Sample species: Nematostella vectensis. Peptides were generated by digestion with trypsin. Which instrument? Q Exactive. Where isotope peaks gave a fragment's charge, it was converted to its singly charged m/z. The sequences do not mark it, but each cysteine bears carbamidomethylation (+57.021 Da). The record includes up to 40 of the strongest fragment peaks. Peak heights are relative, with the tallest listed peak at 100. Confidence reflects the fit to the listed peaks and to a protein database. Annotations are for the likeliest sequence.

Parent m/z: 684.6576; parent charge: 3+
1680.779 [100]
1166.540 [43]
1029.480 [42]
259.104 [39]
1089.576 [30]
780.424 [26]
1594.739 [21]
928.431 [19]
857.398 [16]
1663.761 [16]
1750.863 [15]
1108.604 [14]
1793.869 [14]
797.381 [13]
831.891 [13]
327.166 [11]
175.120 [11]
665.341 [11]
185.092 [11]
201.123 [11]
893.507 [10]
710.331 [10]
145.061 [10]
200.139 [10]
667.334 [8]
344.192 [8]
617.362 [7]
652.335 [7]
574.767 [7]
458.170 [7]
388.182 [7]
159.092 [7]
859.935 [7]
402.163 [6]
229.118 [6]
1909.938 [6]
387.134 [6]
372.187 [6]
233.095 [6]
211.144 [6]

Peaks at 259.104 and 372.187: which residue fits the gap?
Spacing 113.083 -> leucine or isoleucine (L/I), residue mass 113.084.

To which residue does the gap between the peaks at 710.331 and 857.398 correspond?
The spacing of 147.067 matches phenylalanine (F), whose residue mass is 147.068.

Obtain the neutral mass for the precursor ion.
(m/z − 1.00728) × 3 = 2050.951 Da.

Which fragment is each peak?
175.120 (y1) | 710.331 (y6) | 857.398 (y7) | 928.431 (y8) | 1029.480 (y9) | 1166.540 (y10) | 797.381 (y14(2+)) | 1680.779 (y15) | 1793.869 (y16) | 145.061 (b2) | 259.104 (b3) | 372.187 (b4) | 574.767 (y10-18(2+)) | 1663.761 (y15-17) | 831.891 (y15-18(2+)) | 344.192 (a4) | 201.123 (int. IS) | 402.163 (int. SGQE)

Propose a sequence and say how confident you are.
SGNISGQELHTAFAEMGFR (prob. 0.99)

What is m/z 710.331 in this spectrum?
m/z 710.331 is due to y6, that is, the last 6 residues (AEMGFR), charge 1+.

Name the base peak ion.
m/z 1680.779, ion y15, the last 15 residues (SGQELHTAFAEMGFR), charge 1+.

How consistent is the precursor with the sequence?
Error in ppm: -1.0 (calculated m/z 684.6583).